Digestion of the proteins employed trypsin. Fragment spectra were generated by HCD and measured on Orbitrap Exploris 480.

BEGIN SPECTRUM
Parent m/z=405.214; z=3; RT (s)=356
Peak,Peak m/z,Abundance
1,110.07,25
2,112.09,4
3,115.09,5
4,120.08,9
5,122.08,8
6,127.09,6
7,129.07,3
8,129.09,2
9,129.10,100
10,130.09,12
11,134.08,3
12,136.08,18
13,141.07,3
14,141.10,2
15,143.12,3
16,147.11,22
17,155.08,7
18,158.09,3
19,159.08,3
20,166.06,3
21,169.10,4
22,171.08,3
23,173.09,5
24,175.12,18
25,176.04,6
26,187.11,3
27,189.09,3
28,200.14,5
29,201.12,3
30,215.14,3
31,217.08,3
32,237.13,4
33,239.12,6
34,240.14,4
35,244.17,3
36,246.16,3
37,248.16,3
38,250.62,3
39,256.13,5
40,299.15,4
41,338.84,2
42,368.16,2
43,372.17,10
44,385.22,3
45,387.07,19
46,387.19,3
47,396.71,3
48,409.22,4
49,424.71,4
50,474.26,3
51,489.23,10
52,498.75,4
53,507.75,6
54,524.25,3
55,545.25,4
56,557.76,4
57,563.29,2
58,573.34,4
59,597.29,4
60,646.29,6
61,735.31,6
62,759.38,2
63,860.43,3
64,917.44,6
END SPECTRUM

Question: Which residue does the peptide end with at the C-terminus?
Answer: Lysine, written K.

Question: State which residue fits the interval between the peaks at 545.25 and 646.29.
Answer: Here the gap is 101.04, a match for threonine (T) with its residue mass of 101.05.

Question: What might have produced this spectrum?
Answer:
  AKPGTLTC(cam)HTK [99%]

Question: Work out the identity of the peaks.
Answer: imm(H) 110.07, y1-H2O 129.10, y1-NH3 130.09, y1 147.11, b4-NH3++ 169.10, b2 200.14, y2 248.16, internal-PGT 256.13, y9+++ 338.84, y3 385.22, y9-H2O++ 498.75, y9++ 507.75, y4 545.25, y10-NH3++ 563.29, y5 646.29, y6 759.38, y7 860.43, y8 917.44